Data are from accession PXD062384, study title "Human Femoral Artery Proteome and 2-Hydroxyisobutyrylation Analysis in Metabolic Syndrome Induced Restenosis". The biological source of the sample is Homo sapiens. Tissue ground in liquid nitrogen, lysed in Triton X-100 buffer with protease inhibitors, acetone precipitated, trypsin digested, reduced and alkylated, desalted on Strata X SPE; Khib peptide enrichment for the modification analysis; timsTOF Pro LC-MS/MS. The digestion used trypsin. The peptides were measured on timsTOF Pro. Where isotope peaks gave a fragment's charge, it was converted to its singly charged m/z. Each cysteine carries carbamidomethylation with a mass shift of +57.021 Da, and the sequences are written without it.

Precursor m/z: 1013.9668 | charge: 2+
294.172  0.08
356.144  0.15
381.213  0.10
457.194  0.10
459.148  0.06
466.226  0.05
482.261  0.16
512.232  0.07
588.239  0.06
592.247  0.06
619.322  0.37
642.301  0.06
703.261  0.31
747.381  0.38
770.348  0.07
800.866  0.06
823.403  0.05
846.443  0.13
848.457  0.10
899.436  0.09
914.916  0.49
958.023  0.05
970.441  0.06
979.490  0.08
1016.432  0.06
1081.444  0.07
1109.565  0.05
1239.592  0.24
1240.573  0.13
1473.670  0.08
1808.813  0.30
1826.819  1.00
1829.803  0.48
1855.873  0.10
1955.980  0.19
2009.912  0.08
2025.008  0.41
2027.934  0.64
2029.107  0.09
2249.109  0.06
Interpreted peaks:
  381.213 y3 +SFK
  482.261 y4 +T
  619.322 y5 +H
  747.381 y6 +Q
  846.443 y7 +V
  1239.592 y10 +DFM
  800.866 y13²⁺ +ETM
  1826.819 y15 +PE
  970.441 y16²⁺ +L
  1808.813 y15-H2O
  770.348 b7-H2O
  356.144 PEE internal
  457.194 PEET internal
  588.239 PEETM internal
  703.261 PEETMD internal
Ranked matches: {"SLPEETMDFMVQHTSFK": "confident"}
Elemental formula: C89H135N21O29S2
Share of listed intensity explained: 49%
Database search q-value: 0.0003
Protein: Sulfotransferase 1A3 (SULT1A3, P0DMM9)
Residues the ladder does not order: P3-E4, E5-M7, D8-M10, S15-K17